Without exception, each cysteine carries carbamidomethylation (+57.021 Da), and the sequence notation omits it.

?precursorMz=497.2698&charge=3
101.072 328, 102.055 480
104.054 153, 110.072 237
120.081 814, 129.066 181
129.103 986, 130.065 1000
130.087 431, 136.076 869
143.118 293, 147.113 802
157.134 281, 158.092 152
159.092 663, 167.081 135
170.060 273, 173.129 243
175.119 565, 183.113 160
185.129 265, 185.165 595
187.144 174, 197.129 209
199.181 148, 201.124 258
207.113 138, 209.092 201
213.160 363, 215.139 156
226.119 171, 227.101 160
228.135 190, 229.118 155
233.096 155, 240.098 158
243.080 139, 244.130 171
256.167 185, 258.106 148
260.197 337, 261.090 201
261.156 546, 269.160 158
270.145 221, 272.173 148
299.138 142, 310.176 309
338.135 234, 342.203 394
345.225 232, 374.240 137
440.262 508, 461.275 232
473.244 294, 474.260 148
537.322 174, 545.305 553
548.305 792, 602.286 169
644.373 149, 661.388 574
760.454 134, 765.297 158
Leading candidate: LVEMEQVLSSLNK - confident, 99%
Modifications: none
Molecular formula: C64H112N16O22S
Monoisotopic mass: 1488.7858 Da
Share of listed intensity explained: 38%
Bonds covered: 11 of 12
Species: Homo sapiens
Measured neutral mass: 1488.788 Da
Residues whose order the peaks leave open: L1-V2
Peak labels: 101.072 Q immonium; 102.055 E immonium; 104.054 M immonium; 129.103 y1-H2O; 130.087 y1-NH3; 147.113 y1; 185.165 a2; 213.160 b2; 244.130 y2-NH3; 261.156 y2; 342.203 b3; 374.240 y3; 461.275 y4; 473.244 b4; 548.305 y5; 602.286 b5; 661.388 y6; 760.454 y7

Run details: Sample: Homo sapiens. The sample: material: liver tissue; method: LC-MS/MS, Q Exactive HF. Enzymatic digestion was performed using trypsin. Fragmentation by HCD.